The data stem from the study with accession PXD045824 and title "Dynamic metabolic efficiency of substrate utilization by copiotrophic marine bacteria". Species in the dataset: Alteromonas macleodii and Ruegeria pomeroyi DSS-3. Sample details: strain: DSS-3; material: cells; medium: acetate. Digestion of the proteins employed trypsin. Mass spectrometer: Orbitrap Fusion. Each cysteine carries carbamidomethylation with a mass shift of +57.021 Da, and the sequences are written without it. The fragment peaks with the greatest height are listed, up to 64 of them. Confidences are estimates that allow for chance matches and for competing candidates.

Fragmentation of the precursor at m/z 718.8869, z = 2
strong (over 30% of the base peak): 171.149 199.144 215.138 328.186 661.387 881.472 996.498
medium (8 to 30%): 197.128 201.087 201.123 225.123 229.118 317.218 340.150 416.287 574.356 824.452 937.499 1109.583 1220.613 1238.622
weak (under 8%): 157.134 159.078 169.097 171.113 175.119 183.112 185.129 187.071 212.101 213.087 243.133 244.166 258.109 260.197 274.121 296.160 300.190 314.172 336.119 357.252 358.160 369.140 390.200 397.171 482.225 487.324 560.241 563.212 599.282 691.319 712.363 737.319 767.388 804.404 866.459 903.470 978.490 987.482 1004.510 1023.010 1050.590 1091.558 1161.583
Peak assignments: 260.197 y2; 317.218 y3; 416.287 y4; 487.324 y5; 574.356 y6; 661.387 y7; 824.452 y8; 881.472 y9; 996.498 y10; 1109.583 y11; 1238.622 y12; 199.144 b2; 328.186 b3; 978.490 y10-H2O; 1220.613 y12-H2O; 171.149 a2; 300.190 a3; 159.078 int(SA); 171.113 int(AV); 201.123 int(VE-CO); 215.138 int(EI-CO); 225.123 int(EI-H2O); 229.118 int(VE); 243.133 int(EI); 336.119 int(DGY); 340.150 int(EID-H2O); 358.160 int(EID)
Top candidate: VVEIDGYSSAVGIK (very strong)
Monoisotopic mass: 1435.7559 Da
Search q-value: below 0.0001
Source protein: 3-hydroxyacyl-[acyl-carrier-protein] dehydratase FabZ (fabZ, Q5LSU4)
Residues: 29-42
Precursor neutral mass: 1435.759 Da